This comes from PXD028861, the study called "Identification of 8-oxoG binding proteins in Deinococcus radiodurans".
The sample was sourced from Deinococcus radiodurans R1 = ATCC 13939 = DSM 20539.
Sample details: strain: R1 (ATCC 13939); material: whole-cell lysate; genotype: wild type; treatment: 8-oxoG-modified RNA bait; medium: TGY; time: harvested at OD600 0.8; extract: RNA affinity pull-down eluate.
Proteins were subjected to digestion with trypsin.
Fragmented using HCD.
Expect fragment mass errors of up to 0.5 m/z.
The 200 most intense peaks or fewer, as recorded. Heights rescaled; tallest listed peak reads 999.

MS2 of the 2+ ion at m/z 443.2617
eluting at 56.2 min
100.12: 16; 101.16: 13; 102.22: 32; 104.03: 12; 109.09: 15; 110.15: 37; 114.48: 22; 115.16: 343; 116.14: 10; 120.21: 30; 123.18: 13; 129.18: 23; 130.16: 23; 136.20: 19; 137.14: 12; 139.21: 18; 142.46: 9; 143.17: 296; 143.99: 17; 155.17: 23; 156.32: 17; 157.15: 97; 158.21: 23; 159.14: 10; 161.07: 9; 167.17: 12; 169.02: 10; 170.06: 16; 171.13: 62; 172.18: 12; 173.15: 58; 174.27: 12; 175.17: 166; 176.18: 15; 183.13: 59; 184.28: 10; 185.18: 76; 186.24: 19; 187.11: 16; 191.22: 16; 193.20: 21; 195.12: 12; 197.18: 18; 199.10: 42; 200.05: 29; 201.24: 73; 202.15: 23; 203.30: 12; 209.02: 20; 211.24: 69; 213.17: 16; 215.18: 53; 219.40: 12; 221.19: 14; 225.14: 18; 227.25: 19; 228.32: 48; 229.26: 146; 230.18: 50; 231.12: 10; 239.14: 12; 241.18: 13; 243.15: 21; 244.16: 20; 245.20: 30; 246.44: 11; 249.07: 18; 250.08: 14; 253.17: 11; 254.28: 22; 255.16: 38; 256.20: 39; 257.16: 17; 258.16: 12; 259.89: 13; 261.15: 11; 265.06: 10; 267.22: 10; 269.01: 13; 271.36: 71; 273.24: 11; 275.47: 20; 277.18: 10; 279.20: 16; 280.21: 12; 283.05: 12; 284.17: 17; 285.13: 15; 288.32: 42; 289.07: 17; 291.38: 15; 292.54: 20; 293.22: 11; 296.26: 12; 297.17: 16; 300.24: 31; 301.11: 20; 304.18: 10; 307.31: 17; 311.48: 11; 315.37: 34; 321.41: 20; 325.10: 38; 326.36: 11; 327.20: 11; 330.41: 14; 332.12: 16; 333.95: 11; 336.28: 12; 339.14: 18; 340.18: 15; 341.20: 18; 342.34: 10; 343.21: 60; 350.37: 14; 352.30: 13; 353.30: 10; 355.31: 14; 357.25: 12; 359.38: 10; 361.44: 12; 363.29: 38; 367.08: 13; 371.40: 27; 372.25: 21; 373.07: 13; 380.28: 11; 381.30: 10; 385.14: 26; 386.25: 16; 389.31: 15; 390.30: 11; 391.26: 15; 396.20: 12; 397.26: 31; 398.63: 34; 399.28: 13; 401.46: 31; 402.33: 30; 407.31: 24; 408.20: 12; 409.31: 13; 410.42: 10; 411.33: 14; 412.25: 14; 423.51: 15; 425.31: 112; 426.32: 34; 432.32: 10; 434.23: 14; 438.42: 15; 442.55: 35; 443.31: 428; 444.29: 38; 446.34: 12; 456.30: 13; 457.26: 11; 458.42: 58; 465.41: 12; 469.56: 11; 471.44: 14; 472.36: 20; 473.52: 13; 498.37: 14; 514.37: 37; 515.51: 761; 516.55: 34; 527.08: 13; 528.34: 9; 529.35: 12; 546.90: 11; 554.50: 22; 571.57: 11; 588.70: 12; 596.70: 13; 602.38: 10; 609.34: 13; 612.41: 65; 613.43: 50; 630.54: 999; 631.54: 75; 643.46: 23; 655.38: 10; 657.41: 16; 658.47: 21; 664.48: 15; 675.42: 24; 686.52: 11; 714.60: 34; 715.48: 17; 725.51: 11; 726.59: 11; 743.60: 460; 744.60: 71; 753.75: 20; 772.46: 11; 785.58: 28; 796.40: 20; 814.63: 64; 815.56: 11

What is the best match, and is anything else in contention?
AALDGGLLR, almost certain

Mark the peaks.
115.16 -> a2, 143.17 -> b2, 157.15 -> y1-18, 175.17 -> y1, 228.32 -> a3, 288.32 -> y2, 371.40 -> b4, 401.46 -> y3, 458.42 -> y4, 515.51 -> y5, 516.55 -> y5 13C, 630.54 -> y6, 631.54 -> y6 13C, 743.60 -> y7, 744.60 -> y7 13C, 814.63 -> y8, 815.56 -> y8 13C

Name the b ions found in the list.
b2 and b4.

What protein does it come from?
Transcriptional regulator (DR_1935, Q9RT33), residues 324 to 332.

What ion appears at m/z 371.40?
The ion at m/z 371.40 is b4, corresponding to the first 4 residues (AALD), charge 1+.

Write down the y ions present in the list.
y1, y2, y3, y4, y5, y6, y7 and y8.